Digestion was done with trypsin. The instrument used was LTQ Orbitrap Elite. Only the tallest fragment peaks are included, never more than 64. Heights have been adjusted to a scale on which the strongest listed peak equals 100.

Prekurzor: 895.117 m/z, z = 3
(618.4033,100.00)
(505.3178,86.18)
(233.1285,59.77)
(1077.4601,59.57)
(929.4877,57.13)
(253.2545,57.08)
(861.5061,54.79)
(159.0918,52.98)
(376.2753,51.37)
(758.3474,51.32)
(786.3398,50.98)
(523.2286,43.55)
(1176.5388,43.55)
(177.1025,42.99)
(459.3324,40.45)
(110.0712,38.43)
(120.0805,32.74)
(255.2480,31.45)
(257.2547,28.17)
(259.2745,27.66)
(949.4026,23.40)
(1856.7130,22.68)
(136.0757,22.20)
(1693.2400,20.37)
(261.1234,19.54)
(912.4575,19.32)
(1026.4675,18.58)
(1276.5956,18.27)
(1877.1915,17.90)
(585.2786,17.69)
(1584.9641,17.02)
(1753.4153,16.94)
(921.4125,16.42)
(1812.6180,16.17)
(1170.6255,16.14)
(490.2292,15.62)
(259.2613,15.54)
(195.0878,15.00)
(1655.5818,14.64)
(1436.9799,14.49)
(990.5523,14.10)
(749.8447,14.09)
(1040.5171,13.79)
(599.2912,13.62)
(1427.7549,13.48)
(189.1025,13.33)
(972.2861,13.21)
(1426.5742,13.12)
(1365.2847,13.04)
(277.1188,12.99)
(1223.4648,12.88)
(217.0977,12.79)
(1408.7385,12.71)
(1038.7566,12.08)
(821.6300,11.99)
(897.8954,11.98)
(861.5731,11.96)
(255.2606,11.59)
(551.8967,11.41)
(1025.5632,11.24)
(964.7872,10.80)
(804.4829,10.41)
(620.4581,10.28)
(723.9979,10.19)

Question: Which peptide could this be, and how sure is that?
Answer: SDFELGHYAGVVPYGTEGWLEK[+229.1629]
Confidence: very strong, 99%

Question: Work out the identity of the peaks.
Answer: {"y3": 618.4033, "y2": 505.3178, "b10": 1077.4601, "y5": 861.5061, "W immonium": 159.0918, "y1": 376.2753, "a7": 758.3474, "b7": 786.3398, "b11": 1176.5388, "H immonium": 110.0712, "F immonium": 120.0805, "b8": 949.4026, "Y immonium": 136.0757, "a8": 921.4125, "y6": 990.5523, "y10": 1408.7385, "y4": 804.4829}

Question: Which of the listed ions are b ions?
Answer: b7, b8, b10 and b11.

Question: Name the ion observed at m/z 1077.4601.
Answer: m/z 1077.4601 corresponds to b10, i.e. the first 10 residues (SDFELGHYAG), charge 1+.